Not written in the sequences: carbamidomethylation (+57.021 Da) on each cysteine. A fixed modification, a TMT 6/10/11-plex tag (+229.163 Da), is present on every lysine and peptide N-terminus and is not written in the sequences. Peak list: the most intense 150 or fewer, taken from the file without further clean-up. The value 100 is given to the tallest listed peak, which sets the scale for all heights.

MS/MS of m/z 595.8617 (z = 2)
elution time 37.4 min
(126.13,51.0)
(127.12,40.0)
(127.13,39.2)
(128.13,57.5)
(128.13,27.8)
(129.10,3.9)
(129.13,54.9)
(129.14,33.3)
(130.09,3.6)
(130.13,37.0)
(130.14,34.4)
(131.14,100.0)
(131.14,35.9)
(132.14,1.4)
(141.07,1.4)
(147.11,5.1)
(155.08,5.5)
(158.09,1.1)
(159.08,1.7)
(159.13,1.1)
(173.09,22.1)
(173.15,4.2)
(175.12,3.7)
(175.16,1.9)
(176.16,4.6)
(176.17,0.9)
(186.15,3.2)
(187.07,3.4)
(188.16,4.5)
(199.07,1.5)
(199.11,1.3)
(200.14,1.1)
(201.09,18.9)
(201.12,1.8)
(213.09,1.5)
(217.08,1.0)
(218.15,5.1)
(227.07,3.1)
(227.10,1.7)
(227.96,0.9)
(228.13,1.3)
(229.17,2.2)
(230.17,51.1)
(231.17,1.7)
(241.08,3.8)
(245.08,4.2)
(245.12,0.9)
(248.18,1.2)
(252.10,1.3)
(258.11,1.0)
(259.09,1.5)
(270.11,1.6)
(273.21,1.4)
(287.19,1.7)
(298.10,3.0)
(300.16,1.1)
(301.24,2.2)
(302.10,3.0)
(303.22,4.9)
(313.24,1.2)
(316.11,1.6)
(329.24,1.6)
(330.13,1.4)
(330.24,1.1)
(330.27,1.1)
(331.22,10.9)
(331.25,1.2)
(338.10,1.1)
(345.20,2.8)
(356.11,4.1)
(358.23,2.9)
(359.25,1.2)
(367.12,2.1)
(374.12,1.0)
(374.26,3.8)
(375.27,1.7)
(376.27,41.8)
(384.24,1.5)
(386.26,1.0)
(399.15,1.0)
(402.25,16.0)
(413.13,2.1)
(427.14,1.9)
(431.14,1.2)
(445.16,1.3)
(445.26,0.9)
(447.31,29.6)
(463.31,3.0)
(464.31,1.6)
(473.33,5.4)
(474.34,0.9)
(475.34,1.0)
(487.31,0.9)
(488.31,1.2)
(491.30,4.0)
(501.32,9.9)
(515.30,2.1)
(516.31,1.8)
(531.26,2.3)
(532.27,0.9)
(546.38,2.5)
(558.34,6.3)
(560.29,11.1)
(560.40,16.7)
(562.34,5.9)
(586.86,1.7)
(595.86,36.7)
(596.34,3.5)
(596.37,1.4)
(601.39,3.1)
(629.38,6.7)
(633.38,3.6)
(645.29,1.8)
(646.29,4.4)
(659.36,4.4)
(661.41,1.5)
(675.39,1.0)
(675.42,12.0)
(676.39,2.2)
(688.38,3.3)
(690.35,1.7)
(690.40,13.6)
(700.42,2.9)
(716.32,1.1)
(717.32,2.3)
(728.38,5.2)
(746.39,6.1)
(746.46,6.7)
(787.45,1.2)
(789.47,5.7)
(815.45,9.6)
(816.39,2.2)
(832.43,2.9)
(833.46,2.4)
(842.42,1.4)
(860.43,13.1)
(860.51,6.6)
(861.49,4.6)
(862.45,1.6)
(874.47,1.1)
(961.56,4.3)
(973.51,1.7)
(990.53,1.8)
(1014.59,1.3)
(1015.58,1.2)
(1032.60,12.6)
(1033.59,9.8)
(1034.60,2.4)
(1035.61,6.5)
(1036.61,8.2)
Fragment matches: 376.27 [y(1)]; 491.30 [y(2)]; 562.34 [y(3)]; 633.38 [y(4)]; 690.40 [y(5)]; 789.47 [y(6)]; 860.51 [y(7)]; 331.22 [b(1)]; 402.25 [b(2)]; 501.32 [b(3)]; 558.34 [b(4)]; 629.38 [b(5)]; 700.42 [b(6)]; 815.45 [b(7)]; 359.25 [y(1)-17]; 384.24 [b(2)-18]; 303.22 [a(1)]; 374.26 [a(2)]; 473.33 [a(3)]; 601.39 [a(5)]; 787.45 [a(7)]; 586.86 [precursor-18^2]; 595.86 [precursor^2]; 228.13 [internal-AVG]; 258.11 [internal-AAD]; 230.17 [tag ion]; 126.13 [tag reporter]; 127.12 [tag reporter]; 127.13 [tag reporter]; 128.13 [tag reporter]; 128.13 [tag reporter]; 129.13 [tag reporter]; 129.14 [tag reporter]; 130.13 [tag reporter]; 130.14 [tag reporter]; 131.14 [tag reporter]; 131.14 [tag reporter]; 132.14 [tag reporter M+1]; 231.17 [tag ion M+1]; 596.37 [precursor^2 M+1]
Best match: TAVGAADK
Reliability: secure, 99%
Modifications: only the fixed ones
Molecular formula: C46[13C]8H93N11[15N]2O16
Intensity explained: 67%
Backbone bonds with an ion: 7 of 7
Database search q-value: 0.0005
Order not fixed by the main ion series: none

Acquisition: The origin of the sample is Drosophila melanogaster. The sample: material: embryos; time: 18-24 h after egg laying; extract: anti-HA immunoprecipitation; mixed conditions: BRWD3-HA IP and Oregon-R control IP, 3 replicates each. Proteins were proteolysed with trypsin. How were the spectra acquired? On Orbitrap Fusion, using HCD.